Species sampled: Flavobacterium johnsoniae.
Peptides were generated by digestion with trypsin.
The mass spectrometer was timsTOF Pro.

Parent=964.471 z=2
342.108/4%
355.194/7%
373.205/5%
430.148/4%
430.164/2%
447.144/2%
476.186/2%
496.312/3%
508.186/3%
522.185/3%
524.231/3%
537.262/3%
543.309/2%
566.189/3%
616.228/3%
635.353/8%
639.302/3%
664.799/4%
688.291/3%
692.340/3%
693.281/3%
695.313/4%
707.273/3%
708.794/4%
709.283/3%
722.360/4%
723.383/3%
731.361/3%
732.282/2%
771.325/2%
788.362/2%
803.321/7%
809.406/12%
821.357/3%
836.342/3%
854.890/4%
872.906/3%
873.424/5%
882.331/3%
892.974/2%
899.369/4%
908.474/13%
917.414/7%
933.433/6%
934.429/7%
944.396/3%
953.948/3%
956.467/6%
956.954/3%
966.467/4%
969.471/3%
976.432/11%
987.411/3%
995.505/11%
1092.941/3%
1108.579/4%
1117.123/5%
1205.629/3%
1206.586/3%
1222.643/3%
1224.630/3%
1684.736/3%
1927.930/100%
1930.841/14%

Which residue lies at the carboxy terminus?
The residue is lysine (K).

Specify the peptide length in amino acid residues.
The peptide is 17 residues long.

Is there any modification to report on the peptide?
No modification to report.

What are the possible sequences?
IAENDYNLSVSSYVEPK
Conf.: high, 99%
Lower-ranked matches: none

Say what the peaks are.
355.194 -> y3-H2O, 373.205 -> y3, 522.185 -> internal ENDY, 635.353 -> y5, 688.291 -> b6-H2O, 722.360 -> y6, 803.321 -> b7-NH3, 809.406 -> y7, 908.474 -> y8, 933.433 -> b8, 934.429 -> b8 iso1, 995.505 -> y9, 1108.579 -> y10, 1206.586 -> b11, 1222.643 -> y11, 1927.930 -> precursor

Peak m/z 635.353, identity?
m/z 635.353 is identified as y5, representing the last 5 residues (YVEPK), charge 1+.

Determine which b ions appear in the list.
b8 and b11.

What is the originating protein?
site-specific DNA-methyltransferase (adenine-specific) (Fjoh_4393, A5FBM8), residues 461 to 477.

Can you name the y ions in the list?
y3, y5, y6, y7, y8, y9, y10 and y11.